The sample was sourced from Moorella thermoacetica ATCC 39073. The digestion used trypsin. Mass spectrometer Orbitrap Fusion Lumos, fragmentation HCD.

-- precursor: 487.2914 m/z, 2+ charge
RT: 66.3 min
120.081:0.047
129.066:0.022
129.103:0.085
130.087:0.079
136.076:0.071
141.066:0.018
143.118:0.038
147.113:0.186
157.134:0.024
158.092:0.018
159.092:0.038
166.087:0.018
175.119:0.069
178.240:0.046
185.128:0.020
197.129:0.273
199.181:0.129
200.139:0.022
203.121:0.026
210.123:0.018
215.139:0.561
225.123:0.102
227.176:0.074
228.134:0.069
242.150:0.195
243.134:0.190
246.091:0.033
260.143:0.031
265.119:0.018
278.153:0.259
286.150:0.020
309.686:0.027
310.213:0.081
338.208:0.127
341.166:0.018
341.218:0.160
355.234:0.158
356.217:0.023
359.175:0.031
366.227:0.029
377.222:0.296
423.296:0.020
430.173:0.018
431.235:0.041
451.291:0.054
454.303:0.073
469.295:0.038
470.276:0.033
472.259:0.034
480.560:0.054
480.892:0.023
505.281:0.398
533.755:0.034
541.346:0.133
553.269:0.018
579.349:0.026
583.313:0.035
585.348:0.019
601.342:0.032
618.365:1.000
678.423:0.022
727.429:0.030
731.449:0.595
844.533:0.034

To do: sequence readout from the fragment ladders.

From precursor m/z 487.2914 and charge 2+, the neutral mass comes to 972.568 Da.

Series: y; read from: C-terminus; start: water plus a proton (19.018):
y1 147.113: +128.095 = K
y2 278.153: +131.040 = M
y3 377.222: +99.069 = V
y4 505.281: +128.059 = Q
y5 618.365: +113.084 = L/I
y6 731.449: +113.084 = L/I
y7 844.533: +113.084 = L/I
Step from the final y ion to the whole peptide (MH+): 129.04 = E

b series from the N-terminal end, starting value H+ (1.007):
b2 243.134: +242.127 = possibly E + L/I, or K + N (order not shown)
b3 356.217: +113.083 = L/I

For the matched peptide, ELILQVMK, the calculated mass is 972.568 Da. The ladders do not distinguish L from I.

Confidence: confident
Annotated peaks: y5 618.365, y6 731.449, a2 215.139, y4 505.281, y3 377.222, y2 278.153, int. LQ 242.150, b2 243.134, y1 147.113, int. LQV 341.218, int. ILQ 355.234, int. LI-CO 199.181, b3-H2O 338.208, b2-H2O 225.123, y1-H2O 129.103, y1-NH3 130.087, int. LI 227.176, int. ILQV 454.303, int. QV 228.134, b4-H2O 451.291, int. LQVM 472.259, y7 844.533, y5-NH3 601.342, y2-H2O 260.143, int. QVM 359.175, y6++ 366.227, y5++ 309.686, b5-H2O 579.349, b3 356.217, b6-H2O 678.423, int. QV-CO 200.139